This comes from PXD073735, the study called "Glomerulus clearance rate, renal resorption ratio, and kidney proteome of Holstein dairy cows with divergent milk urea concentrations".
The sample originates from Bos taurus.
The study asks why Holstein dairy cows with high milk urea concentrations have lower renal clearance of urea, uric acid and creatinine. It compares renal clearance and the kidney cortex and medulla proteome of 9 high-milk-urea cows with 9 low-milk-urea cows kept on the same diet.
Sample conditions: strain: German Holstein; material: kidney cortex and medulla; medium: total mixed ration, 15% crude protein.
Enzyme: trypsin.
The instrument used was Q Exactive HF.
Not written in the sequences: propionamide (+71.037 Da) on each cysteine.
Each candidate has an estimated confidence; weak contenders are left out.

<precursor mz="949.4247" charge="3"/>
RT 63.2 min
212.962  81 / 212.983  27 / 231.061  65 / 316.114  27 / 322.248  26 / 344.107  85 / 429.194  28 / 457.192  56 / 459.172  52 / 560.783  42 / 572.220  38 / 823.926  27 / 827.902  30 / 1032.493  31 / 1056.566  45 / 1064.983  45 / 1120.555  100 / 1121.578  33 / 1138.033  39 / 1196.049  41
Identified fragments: 1120.555 y9; 560.783 y9++; 827.902 y15++; 1138.033 y21++; 344.107 b3 +[Acetyl]-ADD; 457.192 b4 +L; 572.220 b5 +D; 1056.566 y9-CH4SO; 316.114 a3; 429.194 a4; 231.061 internal DD; 459.172 internal DDLD
Interpretation: [Acetyl]-ADDLDFETGDAGASATFPM[Oxidation]QCSALRK (prob. 60%); something else (prob. 40%)
Measured neutral mass: 2845.252 Da